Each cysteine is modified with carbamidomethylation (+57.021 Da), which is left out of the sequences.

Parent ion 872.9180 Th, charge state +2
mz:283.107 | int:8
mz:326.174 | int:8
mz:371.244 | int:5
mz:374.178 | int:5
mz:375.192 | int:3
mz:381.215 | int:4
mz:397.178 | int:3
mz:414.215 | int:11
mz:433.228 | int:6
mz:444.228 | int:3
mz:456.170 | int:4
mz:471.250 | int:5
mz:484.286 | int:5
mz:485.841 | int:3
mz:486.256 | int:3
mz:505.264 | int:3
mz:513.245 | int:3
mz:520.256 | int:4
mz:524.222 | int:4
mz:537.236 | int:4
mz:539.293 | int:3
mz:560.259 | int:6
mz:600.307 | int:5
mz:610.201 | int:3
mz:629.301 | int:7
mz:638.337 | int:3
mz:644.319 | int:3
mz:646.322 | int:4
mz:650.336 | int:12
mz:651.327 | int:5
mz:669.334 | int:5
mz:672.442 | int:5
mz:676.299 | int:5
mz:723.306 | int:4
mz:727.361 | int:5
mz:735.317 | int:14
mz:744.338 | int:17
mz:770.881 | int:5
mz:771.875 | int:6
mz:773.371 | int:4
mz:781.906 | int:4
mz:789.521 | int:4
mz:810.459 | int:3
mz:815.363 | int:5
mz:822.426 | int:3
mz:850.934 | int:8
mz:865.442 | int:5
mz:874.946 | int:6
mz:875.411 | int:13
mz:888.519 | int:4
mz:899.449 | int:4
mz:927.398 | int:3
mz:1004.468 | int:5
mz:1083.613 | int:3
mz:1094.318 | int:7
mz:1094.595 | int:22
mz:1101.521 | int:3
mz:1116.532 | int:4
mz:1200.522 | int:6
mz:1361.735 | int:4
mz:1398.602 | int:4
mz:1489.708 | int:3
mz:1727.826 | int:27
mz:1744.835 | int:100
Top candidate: KEWNALETECHSLK
Confidence: fairly confident, 90%
Not ruled out: none
Mods: only the fixed ones; Molecular formula: C75H117N21O25S; Calculated mass: 1743.8250 Da; Explained intensity: 33%; Cleavages seen: 7 of 13; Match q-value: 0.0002; Source protein: Sarcolemmal membrane-associated protein (SLMAP, Q14BN4); Organism: Homo sapiens; Residues whose order the peaks leave open: K1-E2, N4-A5, L6-T8, S12-K14
Marked peaks:
1744.835: precursor
744.338: y12²⁺
629.301: b5
484.286: y4
1116.532: y9
773.371: y6
1398.602: b11
644.319: y5
444.228: b3
1101.521: b9

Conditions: Biological source: Homo sapiens. The digest was prepared with trypsin. Data acquired on timsTOF Pro. Where isotope peaks gave a fragment's charge, it was converted to its singly charged m/z.